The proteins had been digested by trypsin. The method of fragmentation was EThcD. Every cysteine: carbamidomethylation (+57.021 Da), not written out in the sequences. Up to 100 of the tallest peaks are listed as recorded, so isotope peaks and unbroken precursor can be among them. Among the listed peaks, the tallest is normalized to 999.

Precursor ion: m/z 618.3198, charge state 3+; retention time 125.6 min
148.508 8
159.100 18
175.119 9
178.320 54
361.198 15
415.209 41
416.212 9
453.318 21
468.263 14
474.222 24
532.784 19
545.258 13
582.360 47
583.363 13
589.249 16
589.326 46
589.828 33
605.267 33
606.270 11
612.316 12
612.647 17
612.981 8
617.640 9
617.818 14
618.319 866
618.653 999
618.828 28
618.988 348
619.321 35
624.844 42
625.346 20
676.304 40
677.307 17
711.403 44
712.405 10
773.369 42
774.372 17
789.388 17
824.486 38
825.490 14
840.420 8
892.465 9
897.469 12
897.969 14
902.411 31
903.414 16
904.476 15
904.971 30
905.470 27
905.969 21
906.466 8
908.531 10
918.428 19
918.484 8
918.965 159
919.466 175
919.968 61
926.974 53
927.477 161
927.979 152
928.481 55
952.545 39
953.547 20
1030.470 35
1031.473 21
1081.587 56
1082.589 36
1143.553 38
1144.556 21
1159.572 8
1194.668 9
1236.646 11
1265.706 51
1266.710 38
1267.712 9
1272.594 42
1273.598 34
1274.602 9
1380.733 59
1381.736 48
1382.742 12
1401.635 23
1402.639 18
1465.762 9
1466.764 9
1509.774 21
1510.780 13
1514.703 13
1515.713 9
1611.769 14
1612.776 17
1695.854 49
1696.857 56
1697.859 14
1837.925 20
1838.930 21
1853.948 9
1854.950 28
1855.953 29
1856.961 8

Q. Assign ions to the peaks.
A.
z1	159.100
y1	175.119
y2	361.198
c4	453.318
b8^2+	468.263
z3	474.222
b9^2+	532.784
c5	582.360
c5 M+1	583.363
z4	589.249
b10^2+	589.326
b10^2+ M+1	589.828
y4	605.267
y4 M+1	606.270
precursor-H2O^3+	612.316
precursor-NH3^3+	612.647
precursor-NH3^3+ M+1	612.981
precursor^3+	618.319
precursor^3+ M+1	618.653
precursor^3+ M+2	618.988
precursor^3+ M+3	619.321
b11^2+	624.844
b11^2+ M+1	625.346
y5	676.304
y5 M+1	677.307
c6	711.403
c6 M+1	712.405
z6	773.369
z6+H	774.372
y6	789.388
c7	824.486
c7 M+1	825.490
z7+H	903.414
y7	918.428
precursor^2+	926.974
c8	952.545
c8 M+1	953.547
z8	1030.470
z8+H	1031.473
c9	1081.587
c9 M+1	1082.589
z9	1143.553
z9+H	1144.556
y9	1159.572
c10	1194.668
c11	1265.706
c11 M+1	1266.710
c11 M+2	1267.712
z10	1272.594
z10+H	1273.598
z10+H M+1	1274.602
c12	1380.733
c12 M+1	1381.736
c12 M+2	1382.742
z11	1401.635
z11+H	1402.639
c13	1509.774
c13 M+1	1510.780
y12	1514.703
y12 M+1	1515.713
z13	1611.769
z13+H	1612.776
c14	1695.854
c14 M+1	1696.857
c14 M+2	1697.859

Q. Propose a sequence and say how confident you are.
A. KPIPEELQELADEWR
Est. probability: 99%
Alternatives: n/a